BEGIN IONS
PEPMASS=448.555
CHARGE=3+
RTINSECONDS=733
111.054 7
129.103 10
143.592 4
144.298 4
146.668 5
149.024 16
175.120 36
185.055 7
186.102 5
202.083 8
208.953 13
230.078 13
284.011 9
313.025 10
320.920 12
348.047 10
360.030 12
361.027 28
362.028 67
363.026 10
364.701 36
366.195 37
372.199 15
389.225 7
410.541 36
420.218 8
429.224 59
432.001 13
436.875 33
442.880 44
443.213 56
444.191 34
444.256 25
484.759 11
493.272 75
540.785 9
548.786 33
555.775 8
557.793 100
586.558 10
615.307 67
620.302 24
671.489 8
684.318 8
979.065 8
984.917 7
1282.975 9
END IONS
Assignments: y8++ at 557.793, y7++ at 493.272, y9++ at 615.307, y6++ at 429.224, parent-NH3+++ isotope at 443.213, parent-NH3+++ at 442.880, y5++ at 364.701, y9+++ at 410.541, y1 at 175.120, y8-H2O++ at 548.786, y8+++ at 372.199, b2 at 230.078, y7-NH3++ at 484.759, a2 at 202.083, y6-H2O++ at 420.218
Putative peptide: NDEKEYPHRR [0.99]
Modifications: none
Formula: C56H86N20O19
Organism: Homo sapiens

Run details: Material from Homo sapiens was analysed. Proteins were cut into peptides with trypsin. Fragmentation technique: HCD.